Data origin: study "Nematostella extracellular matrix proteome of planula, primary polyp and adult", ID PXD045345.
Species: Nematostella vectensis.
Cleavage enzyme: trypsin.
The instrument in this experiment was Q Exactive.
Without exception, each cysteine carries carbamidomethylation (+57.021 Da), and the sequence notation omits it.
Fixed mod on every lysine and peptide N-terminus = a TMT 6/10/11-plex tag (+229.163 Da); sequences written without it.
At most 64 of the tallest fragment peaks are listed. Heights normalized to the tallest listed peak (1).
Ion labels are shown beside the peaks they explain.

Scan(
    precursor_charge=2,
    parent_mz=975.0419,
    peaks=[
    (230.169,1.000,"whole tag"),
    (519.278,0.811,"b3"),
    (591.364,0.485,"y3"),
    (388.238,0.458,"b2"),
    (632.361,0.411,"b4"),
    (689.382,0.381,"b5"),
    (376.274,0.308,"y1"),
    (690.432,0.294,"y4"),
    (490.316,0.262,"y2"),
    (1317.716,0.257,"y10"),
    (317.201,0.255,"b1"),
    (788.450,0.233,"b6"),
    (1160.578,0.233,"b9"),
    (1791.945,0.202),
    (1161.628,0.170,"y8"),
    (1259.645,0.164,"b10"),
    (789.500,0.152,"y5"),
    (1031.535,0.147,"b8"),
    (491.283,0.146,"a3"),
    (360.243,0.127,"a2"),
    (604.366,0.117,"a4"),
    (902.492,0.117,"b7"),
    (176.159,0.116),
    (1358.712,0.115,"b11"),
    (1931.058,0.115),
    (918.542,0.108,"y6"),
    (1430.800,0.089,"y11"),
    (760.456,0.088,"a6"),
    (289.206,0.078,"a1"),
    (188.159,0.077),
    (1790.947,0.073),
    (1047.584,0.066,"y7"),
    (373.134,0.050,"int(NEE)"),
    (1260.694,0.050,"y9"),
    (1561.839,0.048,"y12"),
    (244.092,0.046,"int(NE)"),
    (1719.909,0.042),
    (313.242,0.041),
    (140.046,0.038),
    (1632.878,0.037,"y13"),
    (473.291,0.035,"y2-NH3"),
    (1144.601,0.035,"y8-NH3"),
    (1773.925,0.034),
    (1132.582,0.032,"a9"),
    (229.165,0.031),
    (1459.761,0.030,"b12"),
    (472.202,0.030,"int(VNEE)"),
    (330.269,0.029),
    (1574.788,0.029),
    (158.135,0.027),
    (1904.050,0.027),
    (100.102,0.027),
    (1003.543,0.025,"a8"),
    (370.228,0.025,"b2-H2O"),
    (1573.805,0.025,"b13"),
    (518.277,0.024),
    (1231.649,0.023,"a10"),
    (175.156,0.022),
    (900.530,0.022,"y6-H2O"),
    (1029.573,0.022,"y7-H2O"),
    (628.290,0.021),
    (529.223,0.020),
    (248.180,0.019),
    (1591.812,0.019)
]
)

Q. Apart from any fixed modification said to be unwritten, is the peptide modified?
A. Modifications to report: none.

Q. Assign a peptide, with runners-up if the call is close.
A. SAMIGVNEEVVTNK [high]

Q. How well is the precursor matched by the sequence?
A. Calculated m/z: 975.0425; error: -0.6 ppm.

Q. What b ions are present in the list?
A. b1, b2, b3, b4, b5, b6, b7, b8, b9, b10, b11, b12 and b13.